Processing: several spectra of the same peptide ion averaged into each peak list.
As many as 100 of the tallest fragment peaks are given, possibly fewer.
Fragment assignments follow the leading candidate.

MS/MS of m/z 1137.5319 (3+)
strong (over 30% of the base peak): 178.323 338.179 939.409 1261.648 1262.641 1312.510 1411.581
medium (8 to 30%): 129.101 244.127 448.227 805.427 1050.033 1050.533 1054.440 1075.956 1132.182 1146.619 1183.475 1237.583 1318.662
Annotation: 244.127 -> int DK, 338.179 -> y2, 448.227 -> b3, 805.427 -> b6, 939.409 -> y8, 1050.033 -> b18^2, 1050.533 -> b18^2 M+1, 1054.440 -> y9, 1146.619 -> b9, 1183.475 -> y10, 1261.648 -> b10, 1262.641 -> b10 M+1, 1312.510 -> y11, 1318.662 -> b11, 1411.581 -> y12
Likeliest peptide: YQRPLFIVEN[Deamidated]GFGAYDKVEEDGSINDDYR (high)
Modified residues: deamidation on N10
Calculated mass: 3409.5739 Da
Intensity explained: 72%
Protein's organism: Escherichia coli
Order not fixed by the main ion series: Y1-R3, P4-F6, I7-E9, F12-K17, G22-D27, Y28-R29

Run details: Biological source: Escherichia coli. Peptide fragmentation: HCD.